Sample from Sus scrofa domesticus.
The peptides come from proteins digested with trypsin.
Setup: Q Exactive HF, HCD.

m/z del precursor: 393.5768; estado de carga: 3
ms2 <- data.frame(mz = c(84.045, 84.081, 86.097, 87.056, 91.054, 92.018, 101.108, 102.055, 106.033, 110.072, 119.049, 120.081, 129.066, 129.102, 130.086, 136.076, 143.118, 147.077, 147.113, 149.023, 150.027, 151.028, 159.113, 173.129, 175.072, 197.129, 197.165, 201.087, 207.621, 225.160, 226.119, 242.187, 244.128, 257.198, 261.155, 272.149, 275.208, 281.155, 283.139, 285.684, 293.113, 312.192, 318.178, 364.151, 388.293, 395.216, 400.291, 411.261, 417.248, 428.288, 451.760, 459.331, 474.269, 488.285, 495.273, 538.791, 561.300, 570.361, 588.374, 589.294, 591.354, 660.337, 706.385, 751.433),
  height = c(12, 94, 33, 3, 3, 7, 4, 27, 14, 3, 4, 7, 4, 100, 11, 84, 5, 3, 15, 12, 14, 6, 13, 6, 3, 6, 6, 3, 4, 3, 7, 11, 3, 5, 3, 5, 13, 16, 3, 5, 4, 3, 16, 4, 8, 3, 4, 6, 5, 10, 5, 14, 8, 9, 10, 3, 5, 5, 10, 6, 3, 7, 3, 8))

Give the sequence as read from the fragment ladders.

The neutral mass of the precursor (m/z 393.5768, 3+) is 1177.709 Da.

Start at 19.018 (water plus a proton) and follow the y series from the C-terminus:
y1 147.113: +128.095 = K
y2 275.208: +128.095 = K
y3 388.293: +113.085 = L/I
y4 459.331: +71.038 = A
y5 588.374: +129.043 = E
y6 751.433: +163.059 = Y
The last y ion falls 427.28 short of MH+, which corresponds to a gap that this step does not resolve

b-ion ladder, read starting at the N-terminus, from a single proton (1.007):
b2 242.187: +241.180 = a mass that would fit K + L/I
b4 428.288: +186.101 = a mass that would fit S + V
b5 591.354: +163.066 = Y

These singly charged ions give only part of the sequence: <241.180><186.101>YEALKK. I and L are not distinguished.

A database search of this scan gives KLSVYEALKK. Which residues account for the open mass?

- KL: calculated 241.179, observed 241.180
- SV: calculated 186.100, observed 186.101
Its calculated mass is 1177.707 Da, and the precursor gives 1177.709.

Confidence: high, 99%
Fragment matches: 84.045 is imm(E-H2O), 84.081 is imm(K-NH3), 86.097 is imm(L/I), 101.108 is a1, 102.055 is imm(E), 129.102 is y1-H2O, 130.086 is y1-NH3, 136.076 is imm(Y), 147.113 is y1, 225.160 is b2-NH3, 242.187 is b2, 257.198 is y2-H2O, 275.208 is y2, 285.684 is y5-H2O++, 312.192 is b3-NH3, 364.151 is int YEA, 388.293 is y3, 400.291 is a4, 411.261 is b4-NH3, 417.248 is y7-NH3++, 428.288 is b4, 459.331 is y4, 570.361 is y5-H2O, 588.374 is y5, 591.354 is b5, 751.433 is y6